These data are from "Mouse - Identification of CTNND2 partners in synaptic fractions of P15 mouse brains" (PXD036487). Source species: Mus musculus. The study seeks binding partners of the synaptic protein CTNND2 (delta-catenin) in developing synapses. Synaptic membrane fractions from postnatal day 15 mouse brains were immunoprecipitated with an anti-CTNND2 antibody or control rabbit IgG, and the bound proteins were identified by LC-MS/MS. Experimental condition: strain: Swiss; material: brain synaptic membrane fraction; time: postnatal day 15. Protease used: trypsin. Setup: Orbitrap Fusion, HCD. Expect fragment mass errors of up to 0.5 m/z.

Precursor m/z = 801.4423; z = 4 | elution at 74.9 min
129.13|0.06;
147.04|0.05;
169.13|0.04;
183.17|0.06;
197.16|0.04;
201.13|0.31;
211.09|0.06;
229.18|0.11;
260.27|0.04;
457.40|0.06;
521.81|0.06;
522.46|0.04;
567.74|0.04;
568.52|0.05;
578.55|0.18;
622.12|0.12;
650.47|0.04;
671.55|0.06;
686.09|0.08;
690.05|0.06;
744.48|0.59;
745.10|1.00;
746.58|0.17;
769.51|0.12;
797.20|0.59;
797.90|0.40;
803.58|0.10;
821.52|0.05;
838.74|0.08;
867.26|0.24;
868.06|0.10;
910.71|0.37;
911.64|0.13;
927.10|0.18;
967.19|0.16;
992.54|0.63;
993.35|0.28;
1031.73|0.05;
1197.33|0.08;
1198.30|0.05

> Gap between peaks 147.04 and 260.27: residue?
Here the gap is 113.23, a match for leucine or isoleucine (L/I) with its residue mass of 113.08.

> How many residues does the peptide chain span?
It has 29 residues.

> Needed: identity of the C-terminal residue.
Lysine, symbol K.

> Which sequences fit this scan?
EVPVKEKPSFELSGALLEDTNTFRGVVIK, probability 99%

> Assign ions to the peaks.
129.13,y1-H2O
147.04,y1
201.13,a2
211.09,b2-H2O
229.18,b2
260.27,y2
567.74,y10++
578.55,y16+++
671.55,y6
690.05,y12++
746.58,y13++
797.20,precursor-H2O++++
838.74,y15++
867.26,y16++
910.71,y17++
927.10,y25+++
967.19,y18++
992.54,y27+++
1031.73,y19++
1197.33,y22++

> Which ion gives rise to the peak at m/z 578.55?
The signal at m/z 578.55 corresponds to y16+++, namely the last 16 residues (GALLEDTNTFRGVVIK), charge 3+.